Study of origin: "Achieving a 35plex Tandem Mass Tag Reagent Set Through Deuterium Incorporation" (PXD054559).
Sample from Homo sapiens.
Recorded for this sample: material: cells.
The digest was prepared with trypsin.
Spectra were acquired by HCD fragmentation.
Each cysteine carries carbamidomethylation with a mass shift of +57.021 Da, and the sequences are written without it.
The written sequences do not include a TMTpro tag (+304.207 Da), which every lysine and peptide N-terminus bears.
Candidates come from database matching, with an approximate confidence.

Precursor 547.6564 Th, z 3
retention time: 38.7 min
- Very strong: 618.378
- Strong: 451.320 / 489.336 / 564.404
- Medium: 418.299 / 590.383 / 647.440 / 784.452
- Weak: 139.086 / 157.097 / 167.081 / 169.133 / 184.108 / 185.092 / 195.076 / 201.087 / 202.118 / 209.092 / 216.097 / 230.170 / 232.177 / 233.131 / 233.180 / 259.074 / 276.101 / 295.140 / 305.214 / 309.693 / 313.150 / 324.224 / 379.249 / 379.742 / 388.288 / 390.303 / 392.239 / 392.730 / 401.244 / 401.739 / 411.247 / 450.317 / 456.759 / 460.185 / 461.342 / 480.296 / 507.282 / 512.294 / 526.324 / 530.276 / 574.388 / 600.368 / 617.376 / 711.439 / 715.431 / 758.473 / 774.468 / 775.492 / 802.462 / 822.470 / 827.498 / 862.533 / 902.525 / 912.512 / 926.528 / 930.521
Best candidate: LAEPSQM(+15.99)LK [0.99]
Mods: oxidation on M7
Calculated mass: 1639.9464 Da
Precursor error: +0.6 ppm
Bonds covered: 8 of 8
Protein's organism: Homo sapiens
Precursor neutral mass: 1639.947 Da
Order not fixed by the main ion series: none
Fragment ions:
ion	m/z
y1	451.32
y2	564.40
y3	711.44
y5	926.53
y6++	512.29
b1	418.30
b2	489.34
b3	618.38
b4	715.43
b5	802.46
b6	930.52
y3-CH4SO	647.44
y4-NH3	822.47
y5-CH4SO	862.53
y6-CH4SO++	480.30
b3-H2O	600.37
b5-H2O	784.45
b6-H2O	912.51
a1	390.30
a2	461.34
a3	590.38
a5	774.47
a6	902.53
parent-CH4SO+++	526.32
PS-CO internal	157.10
PS-H2O internal	167.08
PS internal	185.09
AE internal	201.09
SQ internal	216.10
QM(+15.99) internal	276.10
PSQ-H2O internal	295.14
PSQ internal	313.15
PSQM(+15.99) internal	460.19
tag ion	305.21